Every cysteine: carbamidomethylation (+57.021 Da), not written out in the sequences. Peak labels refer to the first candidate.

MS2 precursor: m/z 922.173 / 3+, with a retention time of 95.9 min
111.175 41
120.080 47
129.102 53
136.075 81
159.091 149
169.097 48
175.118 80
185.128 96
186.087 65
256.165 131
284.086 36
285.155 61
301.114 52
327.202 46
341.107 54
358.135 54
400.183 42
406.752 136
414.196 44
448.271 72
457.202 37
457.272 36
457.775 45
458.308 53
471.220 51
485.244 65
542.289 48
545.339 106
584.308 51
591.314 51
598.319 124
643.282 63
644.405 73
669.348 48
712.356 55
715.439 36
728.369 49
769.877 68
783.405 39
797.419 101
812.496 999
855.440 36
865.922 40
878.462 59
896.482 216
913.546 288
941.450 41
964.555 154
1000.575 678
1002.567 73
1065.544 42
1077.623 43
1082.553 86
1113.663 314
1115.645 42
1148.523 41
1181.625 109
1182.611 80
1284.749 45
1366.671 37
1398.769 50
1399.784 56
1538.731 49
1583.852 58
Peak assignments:
159.091,immonium W
169.097,int PA
175.118,y1
185.128,b2
186.087,int GQ
256.165,b3
285.155,int VGQ
301.114,int GQD
327.202,b4
358.135,int GQDG
400.183,int VGQD
406.752,y8 2+
414.196,int QDGL
448.271,y9-H2O 2+
457.272,y9 2+
458.308,y4
545.339,y5
598.319,b7
644.405,y6
669.348,b8
715.439,y7
797.419,b9
812.496,y8
878.462,b10-H2O
896.482,b10
913.546,y9
1000.575,y10
1065.544,b11-NH3
1082.553,b11
1113.663,y11
1181.625,b12
1398.769,y14
1538.731,b16
1583.852,y16
Top hit: IAAAN[Deamidated]GVAQVWVGQDGLLSTPAVSGIIR (strong)
PTMs: deamidation on N5
Molecular formula: C123H202N34O38
Monoisotopic mass: 2763.4919 Da
Matched intensity: 74%
Residues the ladder does not order: I1-A2, N5-V7, G13-Q14, D15-G16, G25-I27

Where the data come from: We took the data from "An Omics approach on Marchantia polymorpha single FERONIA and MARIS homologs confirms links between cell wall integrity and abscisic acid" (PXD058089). The sample material stems from Marchantia polymorpha. Sample details: run type: fraction series; material: thallus with rhizoids; pooled conditions: Tak-1, Tak-2, Mpfer-1, Mpmri-1; extract: strong cation exchange fractionation; fraction: SCX fraction 6. Digestion enzyme: trypsin. Instrument = Q Exactive Plus; fragmentation = HCD.